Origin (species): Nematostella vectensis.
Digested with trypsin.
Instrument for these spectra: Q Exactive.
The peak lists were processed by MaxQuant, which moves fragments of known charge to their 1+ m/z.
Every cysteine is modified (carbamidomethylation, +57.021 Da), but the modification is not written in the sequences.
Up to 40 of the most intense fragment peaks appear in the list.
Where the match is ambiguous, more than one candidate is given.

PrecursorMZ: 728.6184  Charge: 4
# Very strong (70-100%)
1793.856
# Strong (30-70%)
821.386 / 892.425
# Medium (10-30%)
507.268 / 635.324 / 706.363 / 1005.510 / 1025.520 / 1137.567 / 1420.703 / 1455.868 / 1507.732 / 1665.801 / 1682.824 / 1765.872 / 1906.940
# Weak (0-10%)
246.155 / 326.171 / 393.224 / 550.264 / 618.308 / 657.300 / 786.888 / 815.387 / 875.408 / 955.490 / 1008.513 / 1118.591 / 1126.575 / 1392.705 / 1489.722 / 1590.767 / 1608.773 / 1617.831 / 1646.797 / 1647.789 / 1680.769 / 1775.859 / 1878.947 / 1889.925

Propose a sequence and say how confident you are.
IPDIHRFEEPWSTGQILADAQNFAR
Chance of being right: 0.99

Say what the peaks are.
1793.856 b15; 892.425 y8; 821.386 y7; 1906.940 b16; 1005.510 y9; 706.363 y6; 1137.567 b9; 635.324 y5; 1507.732 b12; 1665.801 b14; 1420.703 b11; 1765.872 a15; 507.268 y4; 1590.767 b13-H2O; 1647.789 b14-H2O; 1489.722 b12-H2O; 1608.773 b13; 1392.705 a11; 1878.947 a16; 875.408 y8-NH3; 1775.859 b15-H2O; 1889.925 b16-NH3; 1118.591 y10; 393.224 y3; 657.300 internal-PWSTGQ; 246.155 y2; 326.171 b3